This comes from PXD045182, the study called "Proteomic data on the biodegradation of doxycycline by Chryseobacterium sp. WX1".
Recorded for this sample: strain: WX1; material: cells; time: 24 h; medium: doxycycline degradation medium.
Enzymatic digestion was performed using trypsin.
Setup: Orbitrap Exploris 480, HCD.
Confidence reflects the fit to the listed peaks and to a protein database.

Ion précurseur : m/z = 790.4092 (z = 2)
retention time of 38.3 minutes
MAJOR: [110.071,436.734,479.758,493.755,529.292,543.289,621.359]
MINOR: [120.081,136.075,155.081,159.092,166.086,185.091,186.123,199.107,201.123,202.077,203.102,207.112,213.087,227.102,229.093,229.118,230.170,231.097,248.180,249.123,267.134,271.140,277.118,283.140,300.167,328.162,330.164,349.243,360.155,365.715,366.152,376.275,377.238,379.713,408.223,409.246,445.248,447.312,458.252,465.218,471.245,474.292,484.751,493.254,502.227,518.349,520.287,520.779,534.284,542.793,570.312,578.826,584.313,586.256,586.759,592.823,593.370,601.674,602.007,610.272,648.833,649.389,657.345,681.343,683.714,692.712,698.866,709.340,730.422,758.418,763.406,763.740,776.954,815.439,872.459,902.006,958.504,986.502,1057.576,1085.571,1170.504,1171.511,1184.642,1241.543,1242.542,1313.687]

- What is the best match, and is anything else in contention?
  (tmt)-FPFHGGNVVETF (99%)

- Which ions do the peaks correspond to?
  110.071 imm H | 120.081 imm F | 166.086 y(1)+ | 201.123 VE-CO internal | 203.102 ET-CO internal | 213.087 ET-H2O internal | 229.093 GGN internal | 229.118 VE internal | 230.170 tag ion | 231.097 ET internal | 249.123 y(2)-H2O+ | 267.134 y(2)+ | 271.140 GNV internal | 328.162 GGNV internal | 330.164 VET internal | 349.243 a(1)+ | 366.152 HGGN internal | 377.238 b(1)+ | 436.734 b(6)++ | 474.292 b(2)+ | 484.751 b(7)-H2O++ | 493.755 b(7)++ | 534.284 b(8)-H2O++ | 543.289 b(8)++ | 584.313 b(9)-NH3++ | 592.823 b(9)++ | 593.370 a(3)+ | 610.272 PFHGGN internal | 621.359 b(3)+ | 648.833 b(10)-NH3++ | 657.345 b(10)++ | 698.866 b(11)-H2O++ | 730.422 a(4)+ | 758.418 b(4)+ | 815.439 b(5)+ | 872.459 b(6)+ | 958.504 a(7)+ | 986.502 b(7)+ | 1057.576 a(8)+ | 1085.571 b(8)+ | 1184.642 b(9)+ | 1313.687 b(10)+

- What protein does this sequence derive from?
  NADPH-dependent oxidoreductase (EG352_00150, A0AAD0YQ75, Chryseobacterium indologenes), residues 131 to 142; the same sequence is also encoded elsewhere (other genes: 1).

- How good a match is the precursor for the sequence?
  Calc. m/z 790.4090, error +0.3 ppm.

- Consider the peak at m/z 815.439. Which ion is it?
  You are looking at b(5)+ at m/z 815.439, which corresponds to the first 5 residues (FPFHG), charge 1+.

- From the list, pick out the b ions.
  b1, b2, b3, b4, b5, b6, b7, b8, b9 and b10.